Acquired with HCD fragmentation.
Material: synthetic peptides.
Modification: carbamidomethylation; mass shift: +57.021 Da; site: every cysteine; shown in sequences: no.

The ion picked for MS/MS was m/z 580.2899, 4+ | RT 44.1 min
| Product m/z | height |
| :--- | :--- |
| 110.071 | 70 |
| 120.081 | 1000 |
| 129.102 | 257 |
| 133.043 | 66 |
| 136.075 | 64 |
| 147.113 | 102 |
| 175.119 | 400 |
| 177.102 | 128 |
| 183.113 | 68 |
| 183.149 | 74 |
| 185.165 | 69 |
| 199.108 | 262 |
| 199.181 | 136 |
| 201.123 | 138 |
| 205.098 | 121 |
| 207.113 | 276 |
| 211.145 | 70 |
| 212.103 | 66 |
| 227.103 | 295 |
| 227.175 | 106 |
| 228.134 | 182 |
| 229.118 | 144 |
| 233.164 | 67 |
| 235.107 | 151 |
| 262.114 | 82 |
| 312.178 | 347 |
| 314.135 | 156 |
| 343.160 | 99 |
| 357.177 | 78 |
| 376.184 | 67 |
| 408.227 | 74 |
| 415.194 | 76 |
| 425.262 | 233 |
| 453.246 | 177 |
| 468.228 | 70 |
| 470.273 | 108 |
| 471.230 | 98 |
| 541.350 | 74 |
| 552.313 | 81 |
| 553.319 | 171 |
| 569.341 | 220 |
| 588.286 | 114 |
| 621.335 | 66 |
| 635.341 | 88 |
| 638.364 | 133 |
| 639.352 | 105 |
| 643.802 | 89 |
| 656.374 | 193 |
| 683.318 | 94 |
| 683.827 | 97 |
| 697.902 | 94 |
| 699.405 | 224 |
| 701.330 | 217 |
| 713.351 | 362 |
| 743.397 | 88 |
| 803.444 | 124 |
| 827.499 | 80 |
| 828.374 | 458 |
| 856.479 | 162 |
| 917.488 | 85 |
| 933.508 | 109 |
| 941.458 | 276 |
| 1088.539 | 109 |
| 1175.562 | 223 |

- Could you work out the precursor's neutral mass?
  2317.130 Da = 4 × (m/z − 1.00728).

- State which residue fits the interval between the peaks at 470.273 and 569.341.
  A gap of 99.068 fits valine (V), residue mass 99.068.

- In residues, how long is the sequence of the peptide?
  The peptide has 19 residues.

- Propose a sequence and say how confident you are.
  * KNLNVSFNPESFLDCQIHR	99%

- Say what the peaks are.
  imm. H: 110.071
imm. F: 120.081
imm. C(cam): 133.043
y1: 175.119
internal-PE-CO: 199.108
internal-LD-CO: 201.123
internal-SF-CO: 207.113
internal-NP: 212.103
internal-PE: 227.103
internal-NL: 228.134
internal-LD: 229.118
internal-SF: 235.107
y2: 312.178
internal-PES: 314.135
y5^2: 357.177
internal-FLD: 376.184
y3: 425.262
b4-NH3: 453.246
b4: 470.273
y7^2: 471.230
b5-NH3: 552.313
y4: 553.319
b5: 569.341
y9^2: 588.286
b6-H2O: 638.364
b6-NH3: 639.352
y10-H2O^2: 643.802
b6: 656.374
y11^2: 701.330
y5: 713.351
b7: 803.444
y6: 828.374
b8: 917.488
y7: 941.458
y8: 1088.539
y9: 1175.562